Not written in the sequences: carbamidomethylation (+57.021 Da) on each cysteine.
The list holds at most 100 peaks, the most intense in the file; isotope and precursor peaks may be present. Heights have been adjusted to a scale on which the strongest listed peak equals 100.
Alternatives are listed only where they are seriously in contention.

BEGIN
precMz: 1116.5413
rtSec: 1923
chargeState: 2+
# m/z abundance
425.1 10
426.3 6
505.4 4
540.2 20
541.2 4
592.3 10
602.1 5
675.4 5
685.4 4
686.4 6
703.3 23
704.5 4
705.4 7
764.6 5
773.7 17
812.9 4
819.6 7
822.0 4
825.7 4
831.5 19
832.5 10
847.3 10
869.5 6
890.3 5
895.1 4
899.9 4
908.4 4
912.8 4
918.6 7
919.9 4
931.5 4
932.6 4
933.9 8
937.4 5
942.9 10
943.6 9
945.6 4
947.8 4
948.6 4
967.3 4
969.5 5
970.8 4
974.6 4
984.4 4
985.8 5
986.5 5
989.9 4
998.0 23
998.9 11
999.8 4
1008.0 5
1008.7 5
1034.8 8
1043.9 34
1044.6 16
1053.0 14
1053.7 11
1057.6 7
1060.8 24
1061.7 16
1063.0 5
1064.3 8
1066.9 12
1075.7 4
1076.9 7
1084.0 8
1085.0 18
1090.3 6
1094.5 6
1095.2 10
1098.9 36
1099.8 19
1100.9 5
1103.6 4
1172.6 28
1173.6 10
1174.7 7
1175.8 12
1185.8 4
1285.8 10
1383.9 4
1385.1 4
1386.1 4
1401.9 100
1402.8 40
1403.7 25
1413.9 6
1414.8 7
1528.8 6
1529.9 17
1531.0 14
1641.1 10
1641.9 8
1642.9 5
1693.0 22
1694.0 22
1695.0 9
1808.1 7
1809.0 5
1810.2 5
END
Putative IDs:
* THADDYKPEDLQNISSSIAK	near certain, 98%
Precursor mass error: -1.1 ppm
Matched intensity: 48%
Cleavages seen: 12 of 19
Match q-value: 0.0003
From protein: Protein hit (hit, O07513)
Protein positions: 121-140
Species: Bacillus subtilis
Precursor neutral mass: 2231.068 Da
Order not shown by the fragments: T1-D4, P8-E9, S16-A19
Ions assigned: 1401.9 = y13, 1402.8 = y13 iso1, 1043.9 = b19++, 1172.6 = b10, 1060.8 = y10, 703.3 = b6, 1694.0 = y15 iso1, 1693.0 = y15, 540.2 = b5, 831.5 = b7, 1529.9 = y14, 1061.7 = y10 iso1, 1531.0 = y14 iso1, 1175.8 = y11, 1173.6 = b10 iso1, 832.5 = b7 iso1, 592.3 = y6, 847.3 = y15++, 1285.8 = b11, 705.4 = y7, 1808.1 = y16, 819.6 = y8, 1057.6 = b9, 1809.0 = y16 iso1, 675.4 = a6, 505.4 = y5, 1383.9 = y13-H2O, 704.5 = b6 iso1, 541.2 = b5 iso1, 685.4 = b6-H2O

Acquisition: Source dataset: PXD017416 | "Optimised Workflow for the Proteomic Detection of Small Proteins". The sample originates from Bacillus subtilis subsp. subtilis str. 168. The sample: strain: 168 trp+; material: cells (intracellular proteins); extract: Lys-C digest; method: LTQ Orbitrap Elite, CID. Fragmentation was done with CID. Fragment tolerance: 0.5 m/z.